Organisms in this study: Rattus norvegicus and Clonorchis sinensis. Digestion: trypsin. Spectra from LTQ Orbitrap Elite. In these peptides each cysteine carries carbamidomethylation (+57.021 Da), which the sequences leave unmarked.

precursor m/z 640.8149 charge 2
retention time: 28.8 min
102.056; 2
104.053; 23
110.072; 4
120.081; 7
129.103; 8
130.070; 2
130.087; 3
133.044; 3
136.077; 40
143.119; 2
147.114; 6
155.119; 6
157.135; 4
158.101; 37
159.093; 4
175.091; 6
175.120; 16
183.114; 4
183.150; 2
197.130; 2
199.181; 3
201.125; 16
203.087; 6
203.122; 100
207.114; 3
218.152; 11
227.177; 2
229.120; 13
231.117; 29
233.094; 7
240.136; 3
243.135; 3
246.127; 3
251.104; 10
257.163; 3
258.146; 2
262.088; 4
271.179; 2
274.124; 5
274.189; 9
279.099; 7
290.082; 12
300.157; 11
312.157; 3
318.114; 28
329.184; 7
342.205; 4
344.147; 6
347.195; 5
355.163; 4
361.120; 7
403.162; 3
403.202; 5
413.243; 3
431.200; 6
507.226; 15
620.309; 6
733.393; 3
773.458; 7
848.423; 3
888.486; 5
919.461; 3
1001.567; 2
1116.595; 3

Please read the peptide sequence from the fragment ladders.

Precursor m/z 640.8149, charge 2+, neutral mass 1279.615 Da.

y ladder, starting at 19.018 for water plus a proton, read from the C-terminus:
y1 147.114: +128.096 = K
y2 218.152: +71.038 = A
y3 347.195: +129.043 = E
y4 507.226: +160.031 = C(+57.02)
y5 620.309: +113.083 = L/I
y6 733.393: +113.084 = L/I
y7 848.423: +115.030 = D
y8 919.461: +71.038 = A
Last y ion to MH+: 361.16 = a gap of unknown composition

So far the sequence reads <361.16>ADLLCEAK, with masses in place of the unread parts. L is written for L/I.

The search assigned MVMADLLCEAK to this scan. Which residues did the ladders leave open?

- MVM: calculated 361.149, observed 361.16
Total: 1279.597 Da calculated, 1279.615 Da from the precursor.

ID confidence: confident, 99%
Assigned peaks: 147.114 y1 +K, 218.152 y2 +A, 347.195 y3 +E, 507.226 y4 +C, 620.309 y5 +L, 733.393 y6 +L, 848.423 y7 +D, 919.461 y8 +A, 231.117 b2 +MV, 129.103 y1-H2O, 130.087 y1-NH3, 201.125 y2-NH3, 329.184 y3-H2O, 344.147 b3-H2O, 203.122 a2, 175.091 internal MA-CO, 199.181 internal LL-CO, 203.087 internal MA, 227.177 internal LL, 229.120 internal DL, 246.127 internal LC-CO, 262.088 internal CE-CO, 274.124 internal LC, 290.082 internal CE, 300.157 internal ADL, 318.114 internal MAD, 342.205 internal DLL, 361.120 internal CEA, 413.243 internal ADLL, 431.200 internal MADL, 102.056 immonium E, 104.053 immonium M, 133.044 immonium C(cam)